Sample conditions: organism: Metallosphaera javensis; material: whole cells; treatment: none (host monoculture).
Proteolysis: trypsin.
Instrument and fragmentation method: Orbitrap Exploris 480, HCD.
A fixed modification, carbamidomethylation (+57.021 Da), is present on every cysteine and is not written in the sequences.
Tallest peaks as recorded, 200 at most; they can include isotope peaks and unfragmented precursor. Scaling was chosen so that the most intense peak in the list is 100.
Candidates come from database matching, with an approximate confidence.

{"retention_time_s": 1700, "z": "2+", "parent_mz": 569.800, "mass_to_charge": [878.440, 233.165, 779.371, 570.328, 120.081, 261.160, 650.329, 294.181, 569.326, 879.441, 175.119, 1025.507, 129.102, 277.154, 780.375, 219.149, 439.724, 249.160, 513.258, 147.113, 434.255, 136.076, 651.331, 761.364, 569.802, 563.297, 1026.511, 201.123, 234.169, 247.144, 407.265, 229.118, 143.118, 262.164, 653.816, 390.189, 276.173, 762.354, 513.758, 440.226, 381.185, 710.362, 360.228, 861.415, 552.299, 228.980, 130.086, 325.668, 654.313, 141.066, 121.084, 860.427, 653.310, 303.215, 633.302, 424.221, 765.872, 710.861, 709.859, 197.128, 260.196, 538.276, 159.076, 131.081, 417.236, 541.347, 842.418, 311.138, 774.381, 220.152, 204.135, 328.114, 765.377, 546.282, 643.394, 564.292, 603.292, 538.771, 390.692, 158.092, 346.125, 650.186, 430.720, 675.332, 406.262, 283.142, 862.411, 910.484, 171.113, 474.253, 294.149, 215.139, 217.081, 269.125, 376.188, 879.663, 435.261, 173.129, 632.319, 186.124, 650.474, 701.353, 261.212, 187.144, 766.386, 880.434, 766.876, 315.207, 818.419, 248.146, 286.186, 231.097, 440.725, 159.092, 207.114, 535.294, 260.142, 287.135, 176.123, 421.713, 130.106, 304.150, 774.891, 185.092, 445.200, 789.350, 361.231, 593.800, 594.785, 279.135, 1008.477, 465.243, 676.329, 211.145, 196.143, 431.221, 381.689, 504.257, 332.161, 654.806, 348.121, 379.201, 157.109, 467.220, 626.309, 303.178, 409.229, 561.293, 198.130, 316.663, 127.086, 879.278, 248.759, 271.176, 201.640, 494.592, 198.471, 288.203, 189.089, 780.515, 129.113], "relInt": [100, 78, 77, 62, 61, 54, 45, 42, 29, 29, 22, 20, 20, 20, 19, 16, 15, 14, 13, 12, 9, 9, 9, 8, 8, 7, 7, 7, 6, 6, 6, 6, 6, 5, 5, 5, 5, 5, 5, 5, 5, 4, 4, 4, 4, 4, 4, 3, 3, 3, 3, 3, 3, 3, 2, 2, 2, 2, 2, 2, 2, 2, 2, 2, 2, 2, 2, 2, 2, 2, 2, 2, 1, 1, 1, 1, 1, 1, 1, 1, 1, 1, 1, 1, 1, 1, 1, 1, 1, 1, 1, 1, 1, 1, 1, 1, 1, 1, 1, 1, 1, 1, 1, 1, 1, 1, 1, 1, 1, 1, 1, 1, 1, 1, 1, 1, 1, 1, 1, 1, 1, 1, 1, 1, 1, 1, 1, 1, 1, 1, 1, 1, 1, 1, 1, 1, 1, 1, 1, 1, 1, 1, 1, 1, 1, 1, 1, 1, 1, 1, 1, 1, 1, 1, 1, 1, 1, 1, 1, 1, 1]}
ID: LFVESEMKR (confidence 99%)
Molecular formula: C50H83N13O15S
Calculated monoisotopic mass: 1137.5852 Da
Cleavages seen: 8 of 8
Measured neutral mass: 1137.585 Da
Order not shown by the fragments: none
Annotation: 175.119: y(1), 303.215: y(2), 434.255: y(3), 563.297: y(4), 650.329: y(5), 325.668: y(5)++, 779.371: y(6), 390.189: y(6)++, 878.440: y(7), 439.724: y(7)++, 1025.507: y(8), 513.258: y(8)++, 261.160: b(2), 360.228: b(3), 157.109: y(1)-H2O, 158.092: y(1)-NH3, 286.186: y(2)-NH3, 632.319: y(5)-H2O, 633.302: y(5)-NH3, 316.663: y(5)-H2O++, 761.364: y(6)-H2O, 381.185: y(6)-H2O++, 860.427: y(7)-H2O, 861.415: y(7)-NH3, 430.720: y(7)-H2O++, 1008.477: y(8)-NH3, 504.257: y(8)-H2O++, 233.165: a(2), 569.802: precursor++, 201.123: internal VE-CO, 217.081: internal ES, 219.149: internal FV-CO, 229.118: internal VE, 247.144: internal FV, 260.142: internal MK, 328.114: internal ESE-H2O, 346.125: internal ESE, 348.121: internal SEM, 376.188: internal FVE, 120.081: imm(F), 129.113: imm(R), 121.084: imm(F) isotope, 176.123: y(1) isotope, 220.152: internal FV-CO isotope, 234.169: a(2) isotope, 248.146: internal FV isotope, 262.164: b(2) isotope, 361.231: b(3) isotope, 381.689: y(6)-H2O++ isotope, 390.692: y(6)++ isotope, 431.221: y(7)-H2O++ isotope, 435.261: y(3) isotope, 440.226: y(7)++ isotope, 440.725: y(7)++ 2nd isotope, 513.758: y(8)++ isotope, 651.331: y(5) isotope, 780.375: y(6) isotope, 862.411: y(7)-NH3 isotope, 879.441: y(7) isotope, 1026.511: y(8) isotope